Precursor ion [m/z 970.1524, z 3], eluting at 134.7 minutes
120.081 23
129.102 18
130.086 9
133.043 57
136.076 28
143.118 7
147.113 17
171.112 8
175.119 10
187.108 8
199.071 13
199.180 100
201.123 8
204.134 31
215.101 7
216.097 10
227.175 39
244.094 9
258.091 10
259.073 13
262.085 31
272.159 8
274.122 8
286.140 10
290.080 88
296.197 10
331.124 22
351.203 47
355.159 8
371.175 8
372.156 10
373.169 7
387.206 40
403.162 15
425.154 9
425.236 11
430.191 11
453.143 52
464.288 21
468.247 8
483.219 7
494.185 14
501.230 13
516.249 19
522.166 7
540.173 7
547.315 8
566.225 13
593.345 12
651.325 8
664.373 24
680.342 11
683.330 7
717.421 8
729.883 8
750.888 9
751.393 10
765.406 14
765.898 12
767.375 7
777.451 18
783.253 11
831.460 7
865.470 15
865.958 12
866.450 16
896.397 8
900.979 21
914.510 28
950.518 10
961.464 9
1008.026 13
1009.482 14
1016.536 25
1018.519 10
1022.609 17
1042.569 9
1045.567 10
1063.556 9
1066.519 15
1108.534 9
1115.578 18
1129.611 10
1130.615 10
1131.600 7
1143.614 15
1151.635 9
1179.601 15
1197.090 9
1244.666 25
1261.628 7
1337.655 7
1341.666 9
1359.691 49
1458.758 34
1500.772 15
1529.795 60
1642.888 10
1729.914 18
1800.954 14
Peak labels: {"y1 +K": 147.113, "y2 +G": 204.134, "y3 +F": 351.203, "y4 +I": 464.288, "y6 +AE": 664.373, "y7 +L": 777.451, "y8 +H": 914.510, "y9 +Q": 1042.569, "y10 +T": 1143.614, "y11 +T": 1244.666, "y12 +D": 1359.691, "y13 +V": 1458.758, "y13^2": 729.883, "y14 +A": 1529.795, "y14^2": 765.406, "y15 +I": 1642.888, "y16 +S": 1729.914, "y17 +A": 1800.954, "y17^2": 900.979, "y18^2 +V": 950.518, "y19^2 +D": 1008.026, "y21^2 +SQ": 1115.578, "y23^2 +EY": 1261.628, "b2 +LI": 227.175, "b3 +C[+57.0215]": 387.206, "b4 +E": 516.249, "y1-H2O": 129.102, "y1-NH3": 130.086, "y2-NH3": 187.108, "a2": 199.180, "int(SI)": 201.123, "int(DV)": 215.101, "int(SQ)": 216.097, "int(QD)": 244.094, "int(C[+57.0215]E-CO)": 262.085, "int(ASI)": 272.159, "int(IC[+57.0215])": 274.122, "int(DVA)": 286.140, "int(C[+57.0215]E)": 290.080, "int(SQD)": 331.124, "int(DVAS)": 373.169, "int(IC[+57.0215]E)": 403.162, "int(SQDV)": 430.191, "int(C[+57.0215]EY)": 453.143, "int(YSQD)": 494.185, "int(C[+57.0215]EYS)": 540.173, "int(IC[+57.0215]EY)": 566.225, "immonium F": 120.081, "immonium C(cam)": 133.043, "immonium Y": 136.076}
Peptide call: LIC[+57.0215]EYSQDVASIAVDTTQHLAEIFGK
Est. probability: 99%
Modifications: carbamidomethylation on C3; Calculated monoisotopic mass: 2907.4324 Da; Matched intensity: 69%; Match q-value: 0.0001; Observed mass: 2907.435 Da
Another precursor seems to contribute: GLYGINEDVFLSVPC[+57.0215]ILGQNGISDVVK, 3+, precursor 969.50. Ions: b2 171.112, y8 831.460, b9 961.464, y10 1016.536, b10 1108.534

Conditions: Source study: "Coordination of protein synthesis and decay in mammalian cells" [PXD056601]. The sample under study is from Mus musculus. The protease used was trypsin. Instrument: Orbitrap Exploris 480; fragmentation: HCD.